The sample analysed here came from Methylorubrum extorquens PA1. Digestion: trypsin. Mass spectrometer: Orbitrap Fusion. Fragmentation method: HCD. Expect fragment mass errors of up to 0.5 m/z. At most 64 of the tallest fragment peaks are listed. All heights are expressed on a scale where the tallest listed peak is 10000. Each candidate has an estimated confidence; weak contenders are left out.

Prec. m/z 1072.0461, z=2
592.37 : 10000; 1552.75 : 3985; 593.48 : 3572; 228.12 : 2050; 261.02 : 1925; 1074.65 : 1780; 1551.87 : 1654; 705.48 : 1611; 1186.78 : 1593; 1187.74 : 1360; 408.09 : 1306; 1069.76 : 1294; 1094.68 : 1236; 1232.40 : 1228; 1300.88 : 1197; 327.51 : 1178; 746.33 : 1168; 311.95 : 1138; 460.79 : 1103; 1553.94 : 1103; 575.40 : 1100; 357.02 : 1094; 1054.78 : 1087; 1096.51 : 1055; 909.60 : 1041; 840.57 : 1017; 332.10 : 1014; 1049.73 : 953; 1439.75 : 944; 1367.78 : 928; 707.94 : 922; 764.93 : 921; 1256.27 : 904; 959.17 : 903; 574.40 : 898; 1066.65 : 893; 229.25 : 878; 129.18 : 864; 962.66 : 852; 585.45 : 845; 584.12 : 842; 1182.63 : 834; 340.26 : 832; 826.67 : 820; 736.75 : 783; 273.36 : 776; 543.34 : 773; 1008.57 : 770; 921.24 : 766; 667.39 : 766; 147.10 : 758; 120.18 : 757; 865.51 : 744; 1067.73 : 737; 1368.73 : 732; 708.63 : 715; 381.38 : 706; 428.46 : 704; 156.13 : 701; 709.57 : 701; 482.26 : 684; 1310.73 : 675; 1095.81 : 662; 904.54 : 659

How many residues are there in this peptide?
Its length is 20 residues.

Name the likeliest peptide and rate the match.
{"VQVTSDDVIHSWAIPSFGGK": "firm, 99%"}

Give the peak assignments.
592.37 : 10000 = y6; 1552.75 : 3985 = unknown; 593.48 : 3572 = y6 isotope; 228.12 : 2050 = b2; 261.02 : 1925 = y3; 1074.65 : 1780 = unknown; 1551.87 : 1654 = b14; 705.48 : 1611 = y7; 1186.78 : 1593 = y11; 1187.74 : 1360 = y11 isotope; 408.09 : 1306 = y4; 1069.76 : 1294 = unknown; 1094.68 : 1236 = b10; 1232.40 : 1228 = unknown; 1300.88 : 1197 = unknown; 327.51 : 1178 = b3; 746.33 : 1168 = unknown; 311.95 : 1138 = unknown; 460.79 : 1103 = unknown; 1553.94 : 1103 = unknown; 575.40 : 1100 = y6-NH3; 357.02 : 1094 = unknown; 1054.78 : 1087 = unknown; 1096.51 : 1055 = unknown; 909.60 : 1041 = unknown; 840.57 : 1017 = unknown; 332.10 : 1014 = unknown; 1049.73 : 953 = y10; 1439.75 : 944 = unknown; 1367.78 : 928 = b12; 707.94 : 922 = unknown; 764.93 : 921 = unknown; 1256.27 : 904 = unknown; 959.17 : 903 = unknown; 574.40 : 898 = y6-H2O; 1066.65 : 893 = a10; 229.25 : 878 = unknown; 129.18 : 864 = y1-H2O; 962.66 : 852 = y9; 585.45 : 845 = unknown; 584.12 : 842 = unknown; 1182.63 : 834 = unknown; 340.26 : 832 = unknown; 826.67 : 820 = b8-H2O; 736.75 : 783 = unknown; 273.36 : 776 = unknown; 543.34 : 773 = unknown; 1008.57 : 770 = unknown; 921.24 : 766 = unknown; 667.39 : 766 = unknown; 147.10 : 758 = y1; 120.18 : 757 = F immonium; 865.51 : 744 = unknown; 1067.73 : 737 = unknown; 1368.73 : 732 = b12 isotope; 708.63 : 715 = unknown; 381.38 : 706 = unknown; 428.46 : 704 = b4; 156.13 : 701 = unknown; 709.57 : 701 = unknown; 482.26 : 684 = unknown; 1310.73 : 675 = unknown; 1095.81 : 662 = b10 isotope; 904.54 : 659 = unknown